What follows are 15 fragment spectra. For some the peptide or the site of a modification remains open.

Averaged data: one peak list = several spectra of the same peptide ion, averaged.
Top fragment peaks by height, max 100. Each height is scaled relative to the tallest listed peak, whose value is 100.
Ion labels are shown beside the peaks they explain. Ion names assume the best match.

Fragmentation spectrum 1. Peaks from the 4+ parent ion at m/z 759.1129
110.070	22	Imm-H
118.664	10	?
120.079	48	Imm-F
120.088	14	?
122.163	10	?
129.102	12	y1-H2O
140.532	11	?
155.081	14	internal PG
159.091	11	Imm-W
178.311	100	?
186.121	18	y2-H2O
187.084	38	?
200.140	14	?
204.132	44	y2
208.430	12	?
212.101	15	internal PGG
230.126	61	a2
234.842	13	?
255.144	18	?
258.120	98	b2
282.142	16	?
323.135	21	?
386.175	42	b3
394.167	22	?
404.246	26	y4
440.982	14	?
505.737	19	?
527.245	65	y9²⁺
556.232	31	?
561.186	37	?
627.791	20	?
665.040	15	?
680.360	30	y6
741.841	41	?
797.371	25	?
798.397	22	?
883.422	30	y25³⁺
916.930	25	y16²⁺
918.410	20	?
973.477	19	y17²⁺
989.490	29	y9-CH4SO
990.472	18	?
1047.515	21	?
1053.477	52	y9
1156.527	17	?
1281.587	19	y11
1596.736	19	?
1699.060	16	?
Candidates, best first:
1. AWQPGGAGTDFLTEAHLDLPM[Oxidation]EFESIGK | 0.90

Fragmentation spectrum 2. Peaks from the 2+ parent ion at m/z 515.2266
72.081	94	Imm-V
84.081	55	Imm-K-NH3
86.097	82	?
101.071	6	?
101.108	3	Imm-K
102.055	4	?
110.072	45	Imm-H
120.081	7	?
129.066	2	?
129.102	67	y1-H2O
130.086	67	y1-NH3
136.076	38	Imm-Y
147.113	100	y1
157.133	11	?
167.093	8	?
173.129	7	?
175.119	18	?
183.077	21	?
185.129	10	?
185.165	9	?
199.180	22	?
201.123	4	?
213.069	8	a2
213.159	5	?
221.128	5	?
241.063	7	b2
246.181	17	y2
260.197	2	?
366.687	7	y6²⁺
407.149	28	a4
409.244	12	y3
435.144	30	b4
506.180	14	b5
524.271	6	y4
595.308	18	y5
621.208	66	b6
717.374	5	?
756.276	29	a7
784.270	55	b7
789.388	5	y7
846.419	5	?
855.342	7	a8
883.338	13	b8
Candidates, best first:
1. C[Pyro-carbamidomethyl]PGHADYVK | 0.99

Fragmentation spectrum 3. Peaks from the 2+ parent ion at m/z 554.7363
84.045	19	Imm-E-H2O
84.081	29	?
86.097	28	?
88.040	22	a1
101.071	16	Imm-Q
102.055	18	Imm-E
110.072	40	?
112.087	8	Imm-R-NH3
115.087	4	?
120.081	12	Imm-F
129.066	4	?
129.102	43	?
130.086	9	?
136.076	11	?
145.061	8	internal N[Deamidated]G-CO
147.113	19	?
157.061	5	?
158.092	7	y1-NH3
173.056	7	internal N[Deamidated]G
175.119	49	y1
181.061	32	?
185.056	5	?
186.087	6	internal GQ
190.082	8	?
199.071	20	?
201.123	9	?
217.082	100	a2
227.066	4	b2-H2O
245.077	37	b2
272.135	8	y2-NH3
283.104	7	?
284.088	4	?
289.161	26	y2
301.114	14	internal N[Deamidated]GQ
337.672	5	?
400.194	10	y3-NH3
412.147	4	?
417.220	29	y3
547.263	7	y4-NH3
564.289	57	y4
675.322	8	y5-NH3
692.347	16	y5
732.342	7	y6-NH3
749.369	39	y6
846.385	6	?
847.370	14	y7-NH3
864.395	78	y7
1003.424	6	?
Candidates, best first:
1. DEN[Deamidated]GQFQNR | 0.99

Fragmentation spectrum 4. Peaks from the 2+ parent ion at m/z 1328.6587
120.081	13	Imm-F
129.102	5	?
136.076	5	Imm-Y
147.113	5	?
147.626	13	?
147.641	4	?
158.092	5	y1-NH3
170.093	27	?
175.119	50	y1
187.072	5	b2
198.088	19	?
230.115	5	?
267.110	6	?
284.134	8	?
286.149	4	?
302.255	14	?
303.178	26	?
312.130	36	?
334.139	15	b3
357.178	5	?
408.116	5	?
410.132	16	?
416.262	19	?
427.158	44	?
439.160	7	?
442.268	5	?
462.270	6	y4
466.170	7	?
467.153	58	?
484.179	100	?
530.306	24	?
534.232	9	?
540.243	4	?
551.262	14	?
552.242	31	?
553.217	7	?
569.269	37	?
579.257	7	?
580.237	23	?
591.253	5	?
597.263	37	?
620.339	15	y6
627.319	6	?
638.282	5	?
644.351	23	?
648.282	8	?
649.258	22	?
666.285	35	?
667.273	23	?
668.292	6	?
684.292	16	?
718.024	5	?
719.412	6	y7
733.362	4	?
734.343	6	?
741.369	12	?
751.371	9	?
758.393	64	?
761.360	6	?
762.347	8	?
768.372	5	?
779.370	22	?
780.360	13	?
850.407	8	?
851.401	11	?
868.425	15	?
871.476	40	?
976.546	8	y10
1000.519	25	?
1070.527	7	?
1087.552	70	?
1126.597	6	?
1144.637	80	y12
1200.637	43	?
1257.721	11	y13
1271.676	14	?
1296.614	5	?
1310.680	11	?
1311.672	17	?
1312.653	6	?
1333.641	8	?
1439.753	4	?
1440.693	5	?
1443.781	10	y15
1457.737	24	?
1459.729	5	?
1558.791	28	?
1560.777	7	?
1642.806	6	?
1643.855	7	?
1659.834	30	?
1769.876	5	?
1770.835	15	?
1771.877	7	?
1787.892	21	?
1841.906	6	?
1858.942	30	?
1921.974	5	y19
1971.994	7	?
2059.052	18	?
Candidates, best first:
1. DAFVSNTYDSLDALPAGSIVGTSSLR | 0.90

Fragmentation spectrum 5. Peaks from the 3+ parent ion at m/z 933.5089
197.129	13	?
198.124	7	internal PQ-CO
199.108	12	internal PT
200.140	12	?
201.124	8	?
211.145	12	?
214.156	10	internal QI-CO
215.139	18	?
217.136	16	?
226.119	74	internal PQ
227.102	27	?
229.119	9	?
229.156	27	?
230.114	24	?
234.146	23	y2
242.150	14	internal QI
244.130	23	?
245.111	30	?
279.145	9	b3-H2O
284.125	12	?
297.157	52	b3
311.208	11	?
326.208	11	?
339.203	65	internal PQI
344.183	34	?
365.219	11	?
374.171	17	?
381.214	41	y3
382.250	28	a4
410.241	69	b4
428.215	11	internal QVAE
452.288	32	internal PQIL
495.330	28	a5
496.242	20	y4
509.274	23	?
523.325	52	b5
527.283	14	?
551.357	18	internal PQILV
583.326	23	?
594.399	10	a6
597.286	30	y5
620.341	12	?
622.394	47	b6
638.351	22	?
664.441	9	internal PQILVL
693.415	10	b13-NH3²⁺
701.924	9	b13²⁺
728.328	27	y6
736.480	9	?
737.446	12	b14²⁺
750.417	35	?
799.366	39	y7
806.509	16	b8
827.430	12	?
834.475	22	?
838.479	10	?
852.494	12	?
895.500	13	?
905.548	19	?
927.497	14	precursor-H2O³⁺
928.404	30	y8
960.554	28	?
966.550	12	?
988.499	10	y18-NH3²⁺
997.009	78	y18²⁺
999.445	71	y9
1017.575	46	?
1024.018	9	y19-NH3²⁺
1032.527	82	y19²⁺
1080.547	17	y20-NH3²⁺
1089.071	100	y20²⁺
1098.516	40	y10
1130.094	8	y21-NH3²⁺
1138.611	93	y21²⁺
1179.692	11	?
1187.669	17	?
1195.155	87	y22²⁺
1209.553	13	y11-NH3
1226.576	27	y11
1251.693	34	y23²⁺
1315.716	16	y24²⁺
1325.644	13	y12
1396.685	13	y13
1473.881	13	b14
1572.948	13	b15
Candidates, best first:
1. APQILVLAPTRELAVQVAEAMTDFSK | 0.99

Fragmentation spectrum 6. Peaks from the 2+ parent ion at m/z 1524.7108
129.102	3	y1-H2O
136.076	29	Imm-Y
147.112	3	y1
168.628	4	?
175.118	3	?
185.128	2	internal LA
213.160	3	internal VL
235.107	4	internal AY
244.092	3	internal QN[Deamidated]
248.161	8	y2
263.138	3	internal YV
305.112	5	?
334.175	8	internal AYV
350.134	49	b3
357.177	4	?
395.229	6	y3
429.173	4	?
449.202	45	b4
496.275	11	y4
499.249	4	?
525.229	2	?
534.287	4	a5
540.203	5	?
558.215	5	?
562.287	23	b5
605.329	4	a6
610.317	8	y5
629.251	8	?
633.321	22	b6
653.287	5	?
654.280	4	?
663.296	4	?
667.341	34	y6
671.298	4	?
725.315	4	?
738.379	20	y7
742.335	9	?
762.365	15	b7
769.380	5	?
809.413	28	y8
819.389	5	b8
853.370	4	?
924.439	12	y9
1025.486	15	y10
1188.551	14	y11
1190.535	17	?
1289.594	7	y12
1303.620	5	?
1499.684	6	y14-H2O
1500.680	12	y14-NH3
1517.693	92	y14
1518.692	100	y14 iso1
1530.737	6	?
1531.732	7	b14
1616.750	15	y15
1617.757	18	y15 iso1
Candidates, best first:
1. DAYVLAEGQN[Deamidated]ELQVPMTYTDAAGNTFTK | 0.75
2. DAYVLAEGQNELQ[Deamidated]VPMTYTDAAGNTFTK | 0.25
Same sequence; the site is what is uncertain.

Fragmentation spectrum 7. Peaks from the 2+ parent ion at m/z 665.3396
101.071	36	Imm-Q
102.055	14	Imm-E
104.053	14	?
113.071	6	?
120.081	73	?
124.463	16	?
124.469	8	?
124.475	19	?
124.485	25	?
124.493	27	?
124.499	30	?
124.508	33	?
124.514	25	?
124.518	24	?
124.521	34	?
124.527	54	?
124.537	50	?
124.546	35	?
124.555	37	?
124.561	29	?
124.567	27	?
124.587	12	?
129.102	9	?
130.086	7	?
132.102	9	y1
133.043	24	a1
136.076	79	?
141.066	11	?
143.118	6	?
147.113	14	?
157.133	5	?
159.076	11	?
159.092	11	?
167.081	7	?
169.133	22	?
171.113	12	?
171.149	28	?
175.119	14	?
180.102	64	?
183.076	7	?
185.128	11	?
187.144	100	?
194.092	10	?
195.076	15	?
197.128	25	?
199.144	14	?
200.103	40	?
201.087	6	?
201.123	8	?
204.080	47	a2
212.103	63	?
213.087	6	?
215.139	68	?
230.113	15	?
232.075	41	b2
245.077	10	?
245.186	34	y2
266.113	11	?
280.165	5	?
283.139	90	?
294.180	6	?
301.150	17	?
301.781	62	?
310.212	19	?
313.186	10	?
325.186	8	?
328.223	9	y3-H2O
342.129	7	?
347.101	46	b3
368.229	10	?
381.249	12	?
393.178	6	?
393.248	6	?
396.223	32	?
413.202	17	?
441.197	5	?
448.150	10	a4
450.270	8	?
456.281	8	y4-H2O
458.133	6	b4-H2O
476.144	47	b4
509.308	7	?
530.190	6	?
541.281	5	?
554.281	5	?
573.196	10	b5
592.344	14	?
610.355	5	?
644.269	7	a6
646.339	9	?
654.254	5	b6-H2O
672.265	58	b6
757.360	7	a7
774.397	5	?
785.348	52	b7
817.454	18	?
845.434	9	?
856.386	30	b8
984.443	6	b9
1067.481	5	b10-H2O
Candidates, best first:
1. C[Carbamidomethyl]ADEPVLAQTLL | 0.99

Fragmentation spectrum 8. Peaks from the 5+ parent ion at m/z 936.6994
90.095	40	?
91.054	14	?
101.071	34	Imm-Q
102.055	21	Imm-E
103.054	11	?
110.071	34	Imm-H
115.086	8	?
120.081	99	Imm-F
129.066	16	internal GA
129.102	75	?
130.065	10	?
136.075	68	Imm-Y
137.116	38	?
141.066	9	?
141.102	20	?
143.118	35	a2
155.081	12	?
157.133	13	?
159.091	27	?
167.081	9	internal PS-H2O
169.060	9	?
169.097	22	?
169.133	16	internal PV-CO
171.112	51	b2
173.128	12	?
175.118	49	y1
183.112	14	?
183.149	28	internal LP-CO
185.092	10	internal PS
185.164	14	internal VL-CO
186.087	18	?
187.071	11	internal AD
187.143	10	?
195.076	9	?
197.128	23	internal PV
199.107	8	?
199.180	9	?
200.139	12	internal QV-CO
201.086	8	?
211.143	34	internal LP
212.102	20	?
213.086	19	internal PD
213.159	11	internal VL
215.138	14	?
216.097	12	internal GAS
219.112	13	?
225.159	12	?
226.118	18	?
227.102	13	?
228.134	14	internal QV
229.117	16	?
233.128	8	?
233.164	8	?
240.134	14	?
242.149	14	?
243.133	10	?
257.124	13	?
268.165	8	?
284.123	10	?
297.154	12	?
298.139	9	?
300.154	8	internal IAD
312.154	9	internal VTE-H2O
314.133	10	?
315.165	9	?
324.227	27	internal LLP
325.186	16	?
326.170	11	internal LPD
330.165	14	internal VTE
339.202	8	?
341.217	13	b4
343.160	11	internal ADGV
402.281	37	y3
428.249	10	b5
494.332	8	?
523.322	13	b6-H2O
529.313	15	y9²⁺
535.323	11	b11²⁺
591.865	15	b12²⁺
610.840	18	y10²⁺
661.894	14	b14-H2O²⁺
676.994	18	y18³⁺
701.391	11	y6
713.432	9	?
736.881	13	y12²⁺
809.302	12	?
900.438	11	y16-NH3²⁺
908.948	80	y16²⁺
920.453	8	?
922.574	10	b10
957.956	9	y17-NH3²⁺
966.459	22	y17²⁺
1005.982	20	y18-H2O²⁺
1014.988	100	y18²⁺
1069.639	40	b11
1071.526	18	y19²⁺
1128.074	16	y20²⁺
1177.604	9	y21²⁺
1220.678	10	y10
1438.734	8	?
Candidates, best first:
1. AVVASLKPVGFIASAIADGVTETQVLLPDGASEHDYSLRPSDVKR | 0.90

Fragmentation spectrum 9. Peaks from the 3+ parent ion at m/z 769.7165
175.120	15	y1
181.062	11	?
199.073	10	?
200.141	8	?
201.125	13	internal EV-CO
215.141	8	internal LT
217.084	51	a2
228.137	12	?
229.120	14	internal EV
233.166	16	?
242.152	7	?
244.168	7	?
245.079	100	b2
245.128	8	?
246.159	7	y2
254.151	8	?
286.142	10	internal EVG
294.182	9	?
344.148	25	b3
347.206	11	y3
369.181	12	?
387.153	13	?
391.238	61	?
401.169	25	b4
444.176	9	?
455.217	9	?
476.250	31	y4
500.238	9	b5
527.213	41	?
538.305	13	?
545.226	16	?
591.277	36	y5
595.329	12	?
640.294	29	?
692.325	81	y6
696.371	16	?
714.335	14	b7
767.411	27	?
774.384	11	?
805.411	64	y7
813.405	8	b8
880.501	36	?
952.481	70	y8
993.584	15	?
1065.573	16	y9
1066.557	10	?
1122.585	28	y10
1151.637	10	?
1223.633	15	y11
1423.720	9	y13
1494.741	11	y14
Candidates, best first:
1. DEVGVDVVAEATGLFLTDETAR | 0.99

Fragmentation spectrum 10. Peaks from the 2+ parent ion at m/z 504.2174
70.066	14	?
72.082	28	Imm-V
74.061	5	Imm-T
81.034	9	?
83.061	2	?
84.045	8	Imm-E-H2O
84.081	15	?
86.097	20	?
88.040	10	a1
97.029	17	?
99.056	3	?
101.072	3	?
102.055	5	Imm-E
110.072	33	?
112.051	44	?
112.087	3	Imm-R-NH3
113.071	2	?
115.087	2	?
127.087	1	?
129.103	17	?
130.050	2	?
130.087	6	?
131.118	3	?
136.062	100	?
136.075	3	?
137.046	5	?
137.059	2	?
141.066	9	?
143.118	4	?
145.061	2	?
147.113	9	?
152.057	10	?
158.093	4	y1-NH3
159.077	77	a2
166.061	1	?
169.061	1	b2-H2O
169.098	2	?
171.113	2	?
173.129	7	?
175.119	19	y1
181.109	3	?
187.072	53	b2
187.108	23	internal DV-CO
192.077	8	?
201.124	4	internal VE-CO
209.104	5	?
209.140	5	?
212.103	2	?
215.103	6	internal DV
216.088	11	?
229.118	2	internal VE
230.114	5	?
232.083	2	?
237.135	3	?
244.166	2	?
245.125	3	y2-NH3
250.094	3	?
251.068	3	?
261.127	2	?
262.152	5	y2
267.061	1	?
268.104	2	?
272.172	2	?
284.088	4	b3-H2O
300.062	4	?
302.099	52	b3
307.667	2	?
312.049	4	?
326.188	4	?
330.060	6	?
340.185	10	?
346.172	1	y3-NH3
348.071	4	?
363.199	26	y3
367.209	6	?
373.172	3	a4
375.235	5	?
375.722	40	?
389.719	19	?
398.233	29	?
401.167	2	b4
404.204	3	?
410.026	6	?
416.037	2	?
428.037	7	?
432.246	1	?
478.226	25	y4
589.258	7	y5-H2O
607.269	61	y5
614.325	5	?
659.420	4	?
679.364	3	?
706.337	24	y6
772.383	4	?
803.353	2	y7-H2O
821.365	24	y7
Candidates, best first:
1. DADVEDTSR | 0.99

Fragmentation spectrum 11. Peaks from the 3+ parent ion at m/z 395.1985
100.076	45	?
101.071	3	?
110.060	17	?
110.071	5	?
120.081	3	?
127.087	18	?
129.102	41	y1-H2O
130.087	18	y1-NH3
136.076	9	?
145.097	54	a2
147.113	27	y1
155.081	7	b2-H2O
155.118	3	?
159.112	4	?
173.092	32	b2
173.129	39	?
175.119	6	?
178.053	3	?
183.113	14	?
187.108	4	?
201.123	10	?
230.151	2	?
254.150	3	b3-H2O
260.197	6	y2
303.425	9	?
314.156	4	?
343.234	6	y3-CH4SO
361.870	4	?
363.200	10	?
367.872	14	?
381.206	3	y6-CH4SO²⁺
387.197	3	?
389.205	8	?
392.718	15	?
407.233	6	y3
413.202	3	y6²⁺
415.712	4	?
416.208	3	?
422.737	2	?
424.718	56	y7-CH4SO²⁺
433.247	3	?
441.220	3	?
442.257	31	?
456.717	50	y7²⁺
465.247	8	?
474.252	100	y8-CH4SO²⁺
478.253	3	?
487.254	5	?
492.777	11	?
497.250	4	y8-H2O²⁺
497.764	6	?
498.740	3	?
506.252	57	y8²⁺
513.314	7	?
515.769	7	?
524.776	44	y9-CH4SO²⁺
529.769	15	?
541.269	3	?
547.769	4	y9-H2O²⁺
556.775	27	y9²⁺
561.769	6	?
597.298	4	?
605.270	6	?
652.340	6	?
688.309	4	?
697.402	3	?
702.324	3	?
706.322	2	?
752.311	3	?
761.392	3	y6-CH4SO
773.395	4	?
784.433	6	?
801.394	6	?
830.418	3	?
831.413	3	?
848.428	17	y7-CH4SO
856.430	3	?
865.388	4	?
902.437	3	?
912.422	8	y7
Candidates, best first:
1. ATVSM[Oxidation]RDM[Oxidation]LK | 0.99

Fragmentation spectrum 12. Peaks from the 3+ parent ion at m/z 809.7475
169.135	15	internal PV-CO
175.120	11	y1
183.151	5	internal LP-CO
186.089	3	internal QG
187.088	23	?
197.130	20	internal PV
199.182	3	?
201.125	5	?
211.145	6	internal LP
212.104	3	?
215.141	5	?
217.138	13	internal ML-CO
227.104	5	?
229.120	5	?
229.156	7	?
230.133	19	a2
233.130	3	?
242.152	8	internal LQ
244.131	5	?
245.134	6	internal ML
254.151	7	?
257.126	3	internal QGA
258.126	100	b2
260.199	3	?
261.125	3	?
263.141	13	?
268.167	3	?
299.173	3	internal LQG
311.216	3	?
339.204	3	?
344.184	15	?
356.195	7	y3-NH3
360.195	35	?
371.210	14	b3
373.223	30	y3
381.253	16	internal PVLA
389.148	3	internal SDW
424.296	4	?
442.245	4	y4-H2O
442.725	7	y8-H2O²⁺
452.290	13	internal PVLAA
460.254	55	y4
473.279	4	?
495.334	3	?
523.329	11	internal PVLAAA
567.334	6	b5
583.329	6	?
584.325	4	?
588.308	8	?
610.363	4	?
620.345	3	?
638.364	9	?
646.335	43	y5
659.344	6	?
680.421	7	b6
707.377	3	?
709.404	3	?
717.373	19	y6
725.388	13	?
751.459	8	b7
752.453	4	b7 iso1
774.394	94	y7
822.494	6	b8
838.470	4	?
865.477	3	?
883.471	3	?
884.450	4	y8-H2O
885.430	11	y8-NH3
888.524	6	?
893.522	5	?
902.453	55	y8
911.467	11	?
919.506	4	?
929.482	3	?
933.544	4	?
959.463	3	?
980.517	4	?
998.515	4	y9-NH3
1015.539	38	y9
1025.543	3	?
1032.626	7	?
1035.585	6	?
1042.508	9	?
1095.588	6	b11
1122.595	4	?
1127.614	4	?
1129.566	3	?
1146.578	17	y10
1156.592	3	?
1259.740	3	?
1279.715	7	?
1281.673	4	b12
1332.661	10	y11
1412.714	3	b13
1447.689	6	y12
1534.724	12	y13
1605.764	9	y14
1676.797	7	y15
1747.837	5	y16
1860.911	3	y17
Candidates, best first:
1. AWLPVLAAASDWMLQGAWSPTR | 0.99

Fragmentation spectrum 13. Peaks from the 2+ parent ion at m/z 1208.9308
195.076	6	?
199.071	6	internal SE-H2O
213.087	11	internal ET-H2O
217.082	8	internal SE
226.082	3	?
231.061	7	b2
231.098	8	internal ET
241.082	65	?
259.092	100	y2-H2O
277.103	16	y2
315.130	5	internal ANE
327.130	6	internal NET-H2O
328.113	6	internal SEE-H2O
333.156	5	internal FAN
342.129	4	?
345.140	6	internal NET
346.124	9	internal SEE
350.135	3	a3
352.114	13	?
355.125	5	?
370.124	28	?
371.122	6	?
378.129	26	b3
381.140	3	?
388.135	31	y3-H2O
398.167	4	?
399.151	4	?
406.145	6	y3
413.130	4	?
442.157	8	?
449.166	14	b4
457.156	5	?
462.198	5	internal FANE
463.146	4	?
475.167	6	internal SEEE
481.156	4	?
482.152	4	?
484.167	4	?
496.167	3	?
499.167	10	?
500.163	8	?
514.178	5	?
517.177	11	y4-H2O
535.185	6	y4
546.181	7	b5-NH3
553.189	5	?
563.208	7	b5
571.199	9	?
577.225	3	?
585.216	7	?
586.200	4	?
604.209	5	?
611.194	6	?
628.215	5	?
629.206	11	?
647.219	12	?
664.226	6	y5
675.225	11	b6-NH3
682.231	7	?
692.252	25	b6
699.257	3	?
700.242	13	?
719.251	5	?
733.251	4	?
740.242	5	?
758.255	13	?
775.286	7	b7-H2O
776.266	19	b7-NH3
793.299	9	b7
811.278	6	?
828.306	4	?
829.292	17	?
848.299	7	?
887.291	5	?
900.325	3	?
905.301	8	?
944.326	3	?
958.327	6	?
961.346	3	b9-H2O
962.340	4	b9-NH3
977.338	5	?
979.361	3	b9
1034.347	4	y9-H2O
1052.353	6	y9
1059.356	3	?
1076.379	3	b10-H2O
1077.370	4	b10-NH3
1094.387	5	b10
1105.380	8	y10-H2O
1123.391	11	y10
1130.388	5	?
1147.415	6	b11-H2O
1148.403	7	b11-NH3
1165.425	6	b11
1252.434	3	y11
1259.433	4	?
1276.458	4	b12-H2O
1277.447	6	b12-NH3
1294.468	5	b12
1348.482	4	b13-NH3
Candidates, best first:
1. DDFANETADDAEAGDSEEEEEE | 0.90
2. DDFANETADDAEAGDESEEEEE | 0.05
The peaks leave doubt about the order of one residue pair.

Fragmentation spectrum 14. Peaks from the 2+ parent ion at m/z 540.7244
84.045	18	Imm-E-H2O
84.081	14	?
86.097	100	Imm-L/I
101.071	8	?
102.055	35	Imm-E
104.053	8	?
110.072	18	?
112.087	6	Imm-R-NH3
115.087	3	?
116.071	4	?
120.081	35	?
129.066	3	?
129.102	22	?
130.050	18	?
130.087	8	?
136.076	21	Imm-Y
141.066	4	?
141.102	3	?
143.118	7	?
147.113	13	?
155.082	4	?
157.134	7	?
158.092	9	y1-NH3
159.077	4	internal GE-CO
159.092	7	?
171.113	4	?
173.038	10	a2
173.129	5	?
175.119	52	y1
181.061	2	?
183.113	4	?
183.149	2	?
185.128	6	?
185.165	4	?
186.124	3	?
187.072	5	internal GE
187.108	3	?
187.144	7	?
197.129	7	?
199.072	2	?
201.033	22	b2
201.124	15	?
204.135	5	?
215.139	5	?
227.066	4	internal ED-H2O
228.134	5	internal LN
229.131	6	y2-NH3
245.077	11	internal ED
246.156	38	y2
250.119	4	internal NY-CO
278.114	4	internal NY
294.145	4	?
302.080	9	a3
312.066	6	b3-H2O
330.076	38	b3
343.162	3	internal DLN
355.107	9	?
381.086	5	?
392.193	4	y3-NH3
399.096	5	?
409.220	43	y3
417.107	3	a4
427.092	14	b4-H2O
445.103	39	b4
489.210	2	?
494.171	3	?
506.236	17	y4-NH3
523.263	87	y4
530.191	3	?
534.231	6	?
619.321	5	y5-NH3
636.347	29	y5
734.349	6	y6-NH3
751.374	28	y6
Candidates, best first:
1. C[Pyro-carbamidomethyl]GEDLNYAR | 0.99

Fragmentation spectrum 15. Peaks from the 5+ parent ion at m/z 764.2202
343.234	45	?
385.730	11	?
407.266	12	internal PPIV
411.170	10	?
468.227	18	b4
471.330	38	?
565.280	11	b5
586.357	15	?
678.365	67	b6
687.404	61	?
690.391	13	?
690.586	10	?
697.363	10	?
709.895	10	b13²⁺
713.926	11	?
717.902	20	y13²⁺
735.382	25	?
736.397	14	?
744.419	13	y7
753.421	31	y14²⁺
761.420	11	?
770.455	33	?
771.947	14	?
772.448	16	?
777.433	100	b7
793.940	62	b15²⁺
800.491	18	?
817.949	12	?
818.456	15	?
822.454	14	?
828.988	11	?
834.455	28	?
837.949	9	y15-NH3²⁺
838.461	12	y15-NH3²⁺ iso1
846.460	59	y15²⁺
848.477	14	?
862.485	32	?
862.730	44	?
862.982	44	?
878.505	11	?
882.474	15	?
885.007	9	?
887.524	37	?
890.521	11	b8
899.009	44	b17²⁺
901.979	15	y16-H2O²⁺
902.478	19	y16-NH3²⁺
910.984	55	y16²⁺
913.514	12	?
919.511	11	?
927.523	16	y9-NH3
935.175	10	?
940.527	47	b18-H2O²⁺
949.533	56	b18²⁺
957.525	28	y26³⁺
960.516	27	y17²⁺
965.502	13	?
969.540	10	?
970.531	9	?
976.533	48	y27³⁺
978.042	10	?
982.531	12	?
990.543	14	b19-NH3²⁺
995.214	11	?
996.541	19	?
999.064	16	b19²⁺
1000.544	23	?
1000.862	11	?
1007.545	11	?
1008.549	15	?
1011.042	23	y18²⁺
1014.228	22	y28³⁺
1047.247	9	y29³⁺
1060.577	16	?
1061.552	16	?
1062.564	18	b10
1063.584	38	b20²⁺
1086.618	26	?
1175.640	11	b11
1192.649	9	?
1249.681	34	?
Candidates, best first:
1. C[Pyro-carbamidomethyl]VKPPIVIGDISRPAPITVEWAKYAQSLTDKPVKG | 0.99

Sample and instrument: Species of origin: Escherichia coli. The spectra were recorded with HCD fragmentation.